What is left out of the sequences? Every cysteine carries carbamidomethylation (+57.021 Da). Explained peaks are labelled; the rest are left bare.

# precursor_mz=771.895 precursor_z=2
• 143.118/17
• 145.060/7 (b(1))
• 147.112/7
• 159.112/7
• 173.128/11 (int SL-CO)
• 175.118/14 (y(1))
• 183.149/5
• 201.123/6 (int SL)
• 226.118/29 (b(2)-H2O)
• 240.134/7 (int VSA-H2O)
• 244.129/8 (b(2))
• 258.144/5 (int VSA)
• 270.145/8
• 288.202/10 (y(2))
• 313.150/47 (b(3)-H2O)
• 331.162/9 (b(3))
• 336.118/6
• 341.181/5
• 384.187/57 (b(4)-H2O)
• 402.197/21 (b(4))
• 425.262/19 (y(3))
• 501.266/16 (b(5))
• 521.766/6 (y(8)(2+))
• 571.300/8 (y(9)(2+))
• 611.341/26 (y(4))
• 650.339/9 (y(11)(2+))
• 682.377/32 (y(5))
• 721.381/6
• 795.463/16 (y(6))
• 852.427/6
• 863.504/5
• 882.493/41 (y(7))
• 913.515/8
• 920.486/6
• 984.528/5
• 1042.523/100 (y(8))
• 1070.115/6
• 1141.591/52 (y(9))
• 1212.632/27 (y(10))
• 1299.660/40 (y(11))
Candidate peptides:
  [Carbamyl]-TVSAVCSLAWHIR - secure, 99%
Modified residues: carbamylation on the N-terminus | Calculated monoisotopic mass: 1541.7773 Da | Intensity explained: 86% | Observed mass: 1541.775 Da | Stretches of unproven order: none

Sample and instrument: Species of origin: Homo sapiens. Recorded for this sample: strain: NB4; material: cells; medium: RPMI-1640; method: label-free nanoLC-MS/MS, Q Exactive, Top10 HCD. Digest: trypsin. The method of fragmentation was HCD.